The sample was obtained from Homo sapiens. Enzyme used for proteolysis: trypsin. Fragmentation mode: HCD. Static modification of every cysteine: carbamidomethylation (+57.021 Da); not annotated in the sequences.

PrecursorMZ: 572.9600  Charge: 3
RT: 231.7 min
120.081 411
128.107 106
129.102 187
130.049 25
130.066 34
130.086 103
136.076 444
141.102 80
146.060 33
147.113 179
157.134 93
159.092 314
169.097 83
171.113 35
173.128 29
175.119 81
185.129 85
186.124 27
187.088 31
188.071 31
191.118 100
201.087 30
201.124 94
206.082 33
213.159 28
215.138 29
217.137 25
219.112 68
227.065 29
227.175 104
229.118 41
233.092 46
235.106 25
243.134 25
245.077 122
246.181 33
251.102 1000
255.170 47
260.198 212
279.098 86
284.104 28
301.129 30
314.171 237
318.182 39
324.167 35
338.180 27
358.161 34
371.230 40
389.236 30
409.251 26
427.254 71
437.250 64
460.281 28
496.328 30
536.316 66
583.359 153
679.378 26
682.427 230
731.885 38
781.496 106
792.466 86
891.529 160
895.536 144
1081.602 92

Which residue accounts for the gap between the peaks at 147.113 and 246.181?
The spacing of 99.068 matches valine (V), whose residue mass is 99.068.

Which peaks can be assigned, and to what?
147.113 (y1 +K), 246.181 (y2 +V), 496.328 (y4 +HL), 583.359 (y5 +S), 682.427 (y6 +V), 781.496 (y7 +V), 895.536 (y8 +N), 437.250 (y11(3+) +DLW), 279.098 (b2 +DY), 129.102 (y1-18), 130.086 (y1-17), 251.102 (a2), 201.124 (int DL-28), 213.159 (int LV), 227.065 (int ED-18), 229.118 (int DL), 245.077 (int ED), 301.129 (int WN), 324.167 (int VSH), 358.161 (int EDL), 136.076 (imm Y), 159.092 (imm W)

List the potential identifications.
{"DYEDLWNVVSHLVK": "99%"}